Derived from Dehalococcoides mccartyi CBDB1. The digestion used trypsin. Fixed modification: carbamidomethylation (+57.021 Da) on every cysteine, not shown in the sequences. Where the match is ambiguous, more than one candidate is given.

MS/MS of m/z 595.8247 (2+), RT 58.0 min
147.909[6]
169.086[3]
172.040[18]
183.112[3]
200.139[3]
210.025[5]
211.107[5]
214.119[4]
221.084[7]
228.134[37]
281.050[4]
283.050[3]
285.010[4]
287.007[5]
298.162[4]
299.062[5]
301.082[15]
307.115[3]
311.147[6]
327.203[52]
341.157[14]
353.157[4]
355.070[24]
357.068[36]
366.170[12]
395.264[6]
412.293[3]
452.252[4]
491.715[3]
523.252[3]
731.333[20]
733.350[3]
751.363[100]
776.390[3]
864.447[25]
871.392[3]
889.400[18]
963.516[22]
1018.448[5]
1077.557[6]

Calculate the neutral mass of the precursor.
That works out to 1189.635 Da: (m/z − 1.00728) × 2.

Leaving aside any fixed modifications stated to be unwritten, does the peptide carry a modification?
None to report.

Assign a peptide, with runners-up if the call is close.
INVIPSDGTFK (confidence 99%)

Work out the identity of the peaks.
ion	m/z
y4	452.252
y7	751.363
y8	864.447
y9	963.516
y10	1077.557
b2	228.134
b3	327.203
y7-H2O	733.350
b2-NH3	211.107
a2	200.139
NV internal	214.119

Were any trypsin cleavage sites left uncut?
No missed sites.